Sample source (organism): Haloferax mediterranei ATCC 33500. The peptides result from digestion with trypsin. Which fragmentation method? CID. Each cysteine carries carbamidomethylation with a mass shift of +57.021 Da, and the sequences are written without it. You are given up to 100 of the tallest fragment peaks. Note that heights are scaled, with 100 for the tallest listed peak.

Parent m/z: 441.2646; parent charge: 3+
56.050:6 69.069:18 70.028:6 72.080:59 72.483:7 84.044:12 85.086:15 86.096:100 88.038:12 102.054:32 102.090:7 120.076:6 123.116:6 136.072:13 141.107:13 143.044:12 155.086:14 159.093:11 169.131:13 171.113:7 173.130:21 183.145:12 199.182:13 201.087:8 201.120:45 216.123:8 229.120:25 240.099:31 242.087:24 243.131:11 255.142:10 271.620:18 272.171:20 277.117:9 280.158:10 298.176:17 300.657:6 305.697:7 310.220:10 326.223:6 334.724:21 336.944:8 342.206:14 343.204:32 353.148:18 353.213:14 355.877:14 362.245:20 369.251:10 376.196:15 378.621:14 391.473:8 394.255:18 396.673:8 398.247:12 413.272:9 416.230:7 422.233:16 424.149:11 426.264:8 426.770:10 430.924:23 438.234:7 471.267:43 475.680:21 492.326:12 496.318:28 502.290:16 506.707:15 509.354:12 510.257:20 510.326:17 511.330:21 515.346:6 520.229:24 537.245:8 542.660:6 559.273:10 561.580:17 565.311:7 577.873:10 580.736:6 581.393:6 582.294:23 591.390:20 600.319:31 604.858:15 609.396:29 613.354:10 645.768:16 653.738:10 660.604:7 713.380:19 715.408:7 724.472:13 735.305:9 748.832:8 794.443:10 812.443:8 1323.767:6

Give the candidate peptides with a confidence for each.
- IPVTVVIEQAPR 99%

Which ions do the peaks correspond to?
272.171: y2
343.204: y3
471.267: y4
300.657: y5^2+
604.858: y11^2+
510.326: b5
609.396: b6
255.142: y2-NH3
582.294: y5-H2O
794.443: y7-H2O
591.390: b6-H2O
298.176: internal PVT
413.272: internal TVVI
72.080: V immonium
84.044: E-H2O immonium
86.096: L/I immonium
102.054: E immonium

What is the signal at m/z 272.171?
m/z 272.171: y2, the last 2 residues (PR), charge 1+.